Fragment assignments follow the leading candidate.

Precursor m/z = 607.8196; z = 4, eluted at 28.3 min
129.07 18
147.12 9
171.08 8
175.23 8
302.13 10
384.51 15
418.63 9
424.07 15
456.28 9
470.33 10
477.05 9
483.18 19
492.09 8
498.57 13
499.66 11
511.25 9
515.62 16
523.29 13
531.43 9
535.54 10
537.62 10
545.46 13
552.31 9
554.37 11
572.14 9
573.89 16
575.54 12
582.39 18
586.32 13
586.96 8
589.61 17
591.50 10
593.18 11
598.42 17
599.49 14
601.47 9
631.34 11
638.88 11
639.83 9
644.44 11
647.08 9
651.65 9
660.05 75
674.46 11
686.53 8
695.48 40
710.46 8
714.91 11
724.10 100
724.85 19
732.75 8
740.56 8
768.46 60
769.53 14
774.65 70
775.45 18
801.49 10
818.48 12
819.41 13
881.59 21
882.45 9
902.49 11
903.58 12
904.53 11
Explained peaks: {"y1": 175.23, "a5 or y17^3": 554.37, "b5": 582.39, "y12^2": 631.34, "y13^2": 660.05, "y14^2": 695.48, "y15^2": 724.10, "b7": 768.46, "b7+i": 769.53, "y16^2": 774.65, "y8-NH3": 801.49, "y8": 818.48, "b8": 881.59, "b8+i": 882.45}
Call: RPQTVGEITGAGSAERPVASTTSR
Match confidence: firm
PTMs: none; Monoisotopic mass: 2427.2466 Da; Precursor error: +1.1 ppm; Cleavages seen: 9 of 23; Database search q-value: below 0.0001; From protein: Transmembrane protein (TGME49_276900, S8EQ15); Residues: 700-723; Neutral mass: 2427.249 Da; Order not shown by the fragments: R1-V5, G6-E7, S13-R16, P17-S23

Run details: Biological source: Toxoplasma gondii. Isolated conoid preparation run on 12% Bis-Tris SDS-PAGE, lanes cut into three sections and pooled, in-gel trypsin digestion; 2 h gradient on C18 CSH nanocolumn, Orbitrap Eclipse OT-IT-HCD. Cleavage enzyme: trypsin. Acquired on Orbitrap Eclipse. Low-resolution MS/MS; allow 0.5 m/z on fragment masses.